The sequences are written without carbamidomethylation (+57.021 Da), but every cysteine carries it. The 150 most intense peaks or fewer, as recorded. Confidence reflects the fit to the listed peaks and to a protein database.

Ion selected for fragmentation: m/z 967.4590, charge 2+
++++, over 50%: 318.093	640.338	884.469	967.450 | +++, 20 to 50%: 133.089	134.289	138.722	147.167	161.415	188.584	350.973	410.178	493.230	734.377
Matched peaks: 640.338 -> y5; 884.469 -> y7; 318.093 -> b3
Possible identities:
1. SDDFGQTWIMIQEHVK (0.60)

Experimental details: The material is from Homo sapiens. Experimental condition: run type: fraction series; material: kidney cortex biopsy, pooled; fraction: gel slice 03. Proteolysis was carried out with trypsin. Measured on Q Exactive HF.